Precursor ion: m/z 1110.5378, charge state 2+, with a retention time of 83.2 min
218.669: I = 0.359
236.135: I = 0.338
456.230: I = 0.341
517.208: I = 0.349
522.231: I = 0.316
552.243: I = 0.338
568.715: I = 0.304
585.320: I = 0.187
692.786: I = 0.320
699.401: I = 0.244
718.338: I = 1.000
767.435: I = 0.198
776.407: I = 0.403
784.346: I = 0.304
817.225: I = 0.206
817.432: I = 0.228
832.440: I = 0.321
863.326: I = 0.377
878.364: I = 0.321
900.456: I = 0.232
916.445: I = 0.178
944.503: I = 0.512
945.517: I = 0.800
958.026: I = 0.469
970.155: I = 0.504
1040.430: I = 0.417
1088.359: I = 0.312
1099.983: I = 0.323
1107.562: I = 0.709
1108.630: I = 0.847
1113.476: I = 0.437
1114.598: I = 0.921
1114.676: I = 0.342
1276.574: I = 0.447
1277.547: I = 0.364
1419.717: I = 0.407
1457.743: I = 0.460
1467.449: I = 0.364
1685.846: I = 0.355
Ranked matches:
1) NSM[Oxidation]SVDLDDLAVLILDEADR: fairly high, 90%
Modifications: oxidation on M3
Elemental formula: C92H154N24O37S
Error: -0.8 ppm
Bonds covered: 6 of 19
Observed mass: 2219.061 Da
Peak annotations: 718.338 y6, 944.503 y8, 1114.598 y10, 1457.743 y13, 1685.846 y15, 878.364 b8, 1276.574 b12, 517.208 b5-H2O

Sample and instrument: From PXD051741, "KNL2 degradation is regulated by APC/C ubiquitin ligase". The analysed material came from Arabidopsis thaliana. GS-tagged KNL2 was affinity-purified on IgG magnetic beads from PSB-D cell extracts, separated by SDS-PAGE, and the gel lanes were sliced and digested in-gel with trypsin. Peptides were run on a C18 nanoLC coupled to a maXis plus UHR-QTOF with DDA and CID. Peptides were produced with trypsin as the protease. Spectra from maXis.